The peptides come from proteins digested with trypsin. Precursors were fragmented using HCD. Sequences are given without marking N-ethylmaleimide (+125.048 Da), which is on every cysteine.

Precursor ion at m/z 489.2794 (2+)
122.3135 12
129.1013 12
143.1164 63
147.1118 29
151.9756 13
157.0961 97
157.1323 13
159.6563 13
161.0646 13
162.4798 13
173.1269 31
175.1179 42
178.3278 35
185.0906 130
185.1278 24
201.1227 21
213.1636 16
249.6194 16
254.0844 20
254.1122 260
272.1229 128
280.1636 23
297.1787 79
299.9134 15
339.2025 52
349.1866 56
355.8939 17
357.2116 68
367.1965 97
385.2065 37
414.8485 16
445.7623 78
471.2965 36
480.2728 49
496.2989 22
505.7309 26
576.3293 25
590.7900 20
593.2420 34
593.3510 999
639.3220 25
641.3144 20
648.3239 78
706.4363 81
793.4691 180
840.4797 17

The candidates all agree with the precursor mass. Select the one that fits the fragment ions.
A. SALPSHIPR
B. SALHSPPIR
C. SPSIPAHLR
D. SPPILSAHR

SPSIPAHLR (C).

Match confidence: secure
Fragment ions: 157.0961 (a2) | 173.1269 (int SI-CO) | 175.1179 (y1) | 185.0906 (b2) | 201.1227 (int SI) | 254.1122 (b3-H2O) | 272.1229 (b3) | 297.1787 (y5^2) | 357.2116 (a4) | 367.1965 (b4-H2O) | 385.2065 (b4) | 445.7623 (y8^2) | 480.2728 (prec-H2O^2) | 496.2989 (y4) | 576.3293 (y5-NH3) | 593.3510 (y5) | 706.4363 (y6) | 793.4691 (y7)